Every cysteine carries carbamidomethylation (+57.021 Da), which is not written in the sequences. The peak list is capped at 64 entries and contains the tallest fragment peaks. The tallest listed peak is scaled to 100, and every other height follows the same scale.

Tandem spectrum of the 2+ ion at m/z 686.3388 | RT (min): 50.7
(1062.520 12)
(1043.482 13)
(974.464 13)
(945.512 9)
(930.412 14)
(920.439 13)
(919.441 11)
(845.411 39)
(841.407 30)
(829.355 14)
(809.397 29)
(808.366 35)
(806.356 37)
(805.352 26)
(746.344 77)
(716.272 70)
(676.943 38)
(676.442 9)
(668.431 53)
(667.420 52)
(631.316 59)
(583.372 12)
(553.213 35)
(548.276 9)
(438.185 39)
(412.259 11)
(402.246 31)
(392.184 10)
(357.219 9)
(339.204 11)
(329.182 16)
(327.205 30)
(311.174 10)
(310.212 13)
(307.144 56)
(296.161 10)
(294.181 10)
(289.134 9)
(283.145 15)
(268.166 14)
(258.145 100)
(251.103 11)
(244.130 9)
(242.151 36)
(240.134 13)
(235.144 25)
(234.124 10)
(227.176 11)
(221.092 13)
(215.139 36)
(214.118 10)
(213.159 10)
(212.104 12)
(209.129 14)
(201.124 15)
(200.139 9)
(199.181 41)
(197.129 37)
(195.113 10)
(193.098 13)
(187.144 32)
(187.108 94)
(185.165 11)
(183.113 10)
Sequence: SVAALTIYDMCK [0.99]
PTMs: only the fixed ones
Formula: C59H98N14O19S2
Monoisotopic mass: 1370.6574 Da
Mass error: +4.1 ppm
Intensity explained: 33%
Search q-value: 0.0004
Assignments:
258.145: b3
187.108: b2
716.272: y5
307.144: y2
438.185: y3
242.151: int VAA
553.213: y4
329.182: b4
930.412: y7
829.355: y6
240.134: b3-18
1043.482: y8
392.184: int IYD
311.174: b4-18
289.134: y2-18

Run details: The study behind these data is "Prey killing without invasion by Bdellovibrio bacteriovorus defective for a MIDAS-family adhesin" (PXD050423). Digest: trypsin. Instrument: Q Exactive; fragmentation: HCD.